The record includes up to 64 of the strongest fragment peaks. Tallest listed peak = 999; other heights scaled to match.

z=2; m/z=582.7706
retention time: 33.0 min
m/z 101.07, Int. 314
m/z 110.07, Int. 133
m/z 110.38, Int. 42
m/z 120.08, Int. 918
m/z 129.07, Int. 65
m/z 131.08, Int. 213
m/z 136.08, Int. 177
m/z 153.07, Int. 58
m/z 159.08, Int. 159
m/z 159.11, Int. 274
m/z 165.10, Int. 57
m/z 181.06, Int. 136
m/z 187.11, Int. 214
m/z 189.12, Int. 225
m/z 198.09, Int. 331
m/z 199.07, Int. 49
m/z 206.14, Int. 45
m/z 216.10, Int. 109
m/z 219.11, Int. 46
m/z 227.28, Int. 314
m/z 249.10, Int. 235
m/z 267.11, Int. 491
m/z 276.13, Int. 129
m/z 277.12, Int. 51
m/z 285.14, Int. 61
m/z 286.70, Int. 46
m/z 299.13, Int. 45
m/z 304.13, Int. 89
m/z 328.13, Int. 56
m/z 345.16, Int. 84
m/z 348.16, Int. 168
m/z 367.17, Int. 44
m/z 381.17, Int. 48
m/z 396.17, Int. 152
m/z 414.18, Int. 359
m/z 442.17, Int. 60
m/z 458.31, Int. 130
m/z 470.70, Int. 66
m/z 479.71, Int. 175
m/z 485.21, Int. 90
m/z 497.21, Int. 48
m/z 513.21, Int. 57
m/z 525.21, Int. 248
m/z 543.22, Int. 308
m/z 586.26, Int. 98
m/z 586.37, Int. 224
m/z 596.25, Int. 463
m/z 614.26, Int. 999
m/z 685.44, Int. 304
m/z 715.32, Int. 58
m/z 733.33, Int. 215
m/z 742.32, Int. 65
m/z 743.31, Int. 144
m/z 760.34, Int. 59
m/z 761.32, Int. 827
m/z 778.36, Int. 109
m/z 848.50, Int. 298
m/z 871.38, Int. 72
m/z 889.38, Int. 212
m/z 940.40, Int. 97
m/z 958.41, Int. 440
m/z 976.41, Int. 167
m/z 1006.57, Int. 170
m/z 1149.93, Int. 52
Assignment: EHFEAFQSVA 99%
Chemical formula: C53H73N13O17; Calculated mass: 1163.5247 Da; Error: +1.6 ppm; Matched intensity: 72%; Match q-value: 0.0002; Peptide ends: one end was not made by the enzyme; Residues whose order the peaks leave open: E1-H2, V9-A10
Peak assignments: 189.12 (y2 +VA) | 267.11 (b2 +EH) | 414.18 (b3 +F) | 543.22 (b4 +E) | 614.26 (b5 +A) | 761.32 (b6 +F) | 381.17 (b6 2+) | 889.38 (b7 +Q) | 976.41 (b8 +S) | 249.10 (b2-H2O) | 396.17 (b3-H2O) | 525.21 (b4-H2O) | 596.25 (b5-H2O) | 743.31 (b6-H2O) | 871.38 (b7-H2O) | 958.41 (b8-H2O) | 479.71 (b8-H2O 2+) | 586.26 (a5) | 733.33 (a6) | 159.11 (internal SV-CO) | 187.11 (internal SV) | 198.09 (internal QS-H2O) | 216.10 (internal QS) | 219.11 (internal AF) | 276.13 (internal FQ) | 277.12 (internal FE) | 285.14 (internal HF) | 348.16 (internal FEA) | 485.21 (internal HFEA) | 101.07 (Q immonium) | 110.07 (H immonium) | 120.08 (F immonium)

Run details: The peptides result from digestion with trypsin. Fragmentation: HCD.